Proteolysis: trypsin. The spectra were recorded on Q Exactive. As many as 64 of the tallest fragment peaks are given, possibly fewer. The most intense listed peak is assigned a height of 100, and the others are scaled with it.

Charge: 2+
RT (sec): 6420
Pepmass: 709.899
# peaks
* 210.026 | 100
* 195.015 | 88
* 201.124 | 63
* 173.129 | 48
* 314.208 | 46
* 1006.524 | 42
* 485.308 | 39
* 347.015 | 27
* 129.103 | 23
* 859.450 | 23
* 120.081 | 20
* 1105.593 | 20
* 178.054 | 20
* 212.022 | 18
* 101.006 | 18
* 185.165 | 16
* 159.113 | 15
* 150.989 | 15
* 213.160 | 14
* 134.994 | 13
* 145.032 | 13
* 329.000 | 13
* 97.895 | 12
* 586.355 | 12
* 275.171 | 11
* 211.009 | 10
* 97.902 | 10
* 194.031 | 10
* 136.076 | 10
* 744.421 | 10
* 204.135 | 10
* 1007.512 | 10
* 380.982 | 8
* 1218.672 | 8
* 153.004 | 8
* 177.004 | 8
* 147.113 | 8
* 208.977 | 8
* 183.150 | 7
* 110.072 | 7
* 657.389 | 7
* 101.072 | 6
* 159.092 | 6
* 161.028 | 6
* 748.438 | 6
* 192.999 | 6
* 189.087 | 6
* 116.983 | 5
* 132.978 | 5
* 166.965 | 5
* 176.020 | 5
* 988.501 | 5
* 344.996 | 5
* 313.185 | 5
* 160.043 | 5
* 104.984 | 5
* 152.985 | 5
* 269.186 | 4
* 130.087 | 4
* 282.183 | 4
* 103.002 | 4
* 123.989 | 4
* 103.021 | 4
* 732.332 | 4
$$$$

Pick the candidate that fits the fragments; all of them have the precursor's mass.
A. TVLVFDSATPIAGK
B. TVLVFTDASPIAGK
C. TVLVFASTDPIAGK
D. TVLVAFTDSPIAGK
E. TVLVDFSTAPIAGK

Answer: A
Matched b and y ions: 13 for A, 10 for B, 10 for C, 9 for D and 11 for E.

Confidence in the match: confident
Identified fragments: 147.11 y1 | 204.14 y2 | 275.17 y3 | 485.31 y5 | 586.36 y6 | 657.39 y7 | 744.42 y8 | 859.45 y9 | 1006.52 y10 | 1105.59 y11 | 1218.67 y12 | 201.12 b2 | 314.21 b3 | 129.10 y1-H2O | 130.09 y1-NH3 | 988.50 y10-H2O | 173.13 a2 | 282.18 int. PIA | 120.08 Imm-F